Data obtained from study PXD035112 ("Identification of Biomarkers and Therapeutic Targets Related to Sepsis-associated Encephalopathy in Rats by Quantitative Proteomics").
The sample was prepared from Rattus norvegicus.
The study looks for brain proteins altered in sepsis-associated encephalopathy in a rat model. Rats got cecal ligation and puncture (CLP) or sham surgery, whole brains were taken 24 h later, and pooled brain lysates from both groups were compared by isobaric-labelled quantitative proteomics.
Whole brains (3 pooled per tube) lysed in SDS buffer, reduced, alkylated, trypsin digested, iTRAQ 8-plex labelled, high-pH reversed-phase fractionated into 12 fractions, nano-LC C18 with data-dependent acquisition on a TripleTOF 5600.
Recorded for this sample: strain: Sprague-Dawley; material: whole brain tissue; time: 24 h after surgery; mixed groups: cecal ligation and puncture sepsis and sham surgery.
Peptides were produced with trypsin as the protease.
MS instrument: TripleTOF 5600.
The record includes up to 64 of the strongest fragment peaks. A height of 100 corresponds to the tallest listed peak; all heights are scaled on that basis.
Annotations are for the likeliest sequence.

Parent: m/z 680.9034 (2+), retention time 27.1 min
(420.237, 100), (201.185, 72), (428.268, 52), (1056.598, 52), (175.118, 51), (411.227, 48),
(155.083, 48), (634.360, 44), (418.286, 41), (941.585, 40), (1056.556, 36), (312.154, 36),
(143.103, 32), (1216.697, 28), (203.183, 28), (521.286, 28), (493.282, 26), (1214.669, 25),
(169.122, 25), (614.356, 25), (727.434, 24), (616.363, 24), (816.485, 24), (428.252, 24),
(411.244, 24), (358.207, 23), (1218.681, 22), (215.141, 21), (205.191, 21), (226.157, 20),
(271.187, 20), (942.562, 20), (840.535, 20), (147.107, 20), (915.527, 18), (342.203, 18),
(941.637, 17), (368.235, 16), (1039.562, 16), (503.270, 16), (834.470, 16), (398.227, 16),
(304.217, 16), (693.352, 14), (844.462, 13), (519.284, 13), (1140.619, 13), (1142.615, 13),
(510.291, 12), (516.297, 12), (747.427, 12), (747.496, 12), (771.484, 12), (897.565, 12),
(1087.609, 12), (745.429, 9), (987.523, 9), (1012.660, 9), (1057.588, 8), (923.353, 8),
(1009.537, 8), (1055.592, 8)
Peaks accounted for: b1 (420.237) | y4 (428.268) | y1 (175.118) | y4-NH3 (411.227) | b3 (634.360) | y9 (941.585) | b2 (521.286) | a2 (493.282) | y6 (614.356) | y7 (727.434) | b3-H2O (616.363) | b5-H2O (816.485) | y8 (840.535) | b6-H2O (915.527) | b2-H2O (503.270) | b5 (834.470) | y5-NH3 (510.291) | b8 (1087.609)
Candidates, best first:
1. (+304.21)-DTLLSVPGVR (confidence 0.99)
PTMs: an iTRAQ 8-plex tag on the N-terminus; Chemical formula: C53[13C]7H105N16[15N]O18; Cleavages seen: 8 of 9; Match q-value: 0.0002; Source protein: Probable proton-coupled zinc antiporter SLC30A3 (Slc30a3, Q6QIX3); Residues: 307-316; Taxon: Rattus norvegicus